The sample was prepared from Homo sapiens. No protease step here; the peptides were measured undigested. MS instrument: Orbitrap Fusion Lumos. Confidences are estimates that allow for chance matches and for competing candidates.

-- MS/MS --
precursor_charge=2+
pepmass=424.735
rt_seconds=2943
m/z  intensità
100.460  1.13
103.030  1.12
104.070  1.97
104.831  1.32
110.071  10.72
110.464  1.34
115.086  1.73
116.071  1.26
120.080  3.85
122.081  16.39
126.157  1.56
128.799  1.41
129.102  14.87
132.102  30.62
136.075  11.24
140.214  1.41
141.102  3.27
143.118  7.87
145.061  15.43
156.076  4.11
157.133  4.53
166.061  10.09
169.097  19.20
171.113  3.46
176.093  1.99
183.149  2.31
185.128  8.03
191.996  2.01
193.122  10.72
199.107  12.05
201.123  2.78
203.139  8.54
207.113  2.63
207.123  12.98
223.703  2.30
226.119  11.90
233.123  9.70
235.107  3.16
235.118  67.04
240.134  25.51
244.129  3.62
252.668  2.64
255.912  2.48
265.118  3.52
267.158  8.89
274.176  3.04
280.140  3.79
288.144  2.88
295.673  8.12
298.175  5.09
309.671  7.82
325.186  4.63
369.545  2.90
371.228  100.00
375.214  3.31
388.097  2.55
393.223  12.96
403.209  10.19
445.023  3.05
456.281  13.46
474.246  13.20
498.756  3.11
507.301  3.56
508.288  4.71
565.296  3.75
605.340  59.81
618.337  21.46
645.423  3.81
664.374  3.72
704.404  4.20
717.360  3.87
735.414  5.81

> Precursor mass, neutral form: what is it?
847.455 Da = 2 × (m/z − 1.00728).

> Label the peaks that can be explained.
132.10 y1, 203.14 y2, 274.18 y3, 371.23 y4, 508.29 y5, 605.34 y6, 704.40 y7, 145.06 b2, 244.13 b3, 717.36 b8, 185.13 y2-H2O, 226.12 b3-H2O, 240.13 int PAA, 403.21 int PHPA, 474.25 int PHPAA, 110.07 H immonium

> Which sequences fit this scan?
SGVPHPAAL 0.99

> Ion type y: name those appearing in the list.
y1, y2, y3, y4, y5, y6 and y7.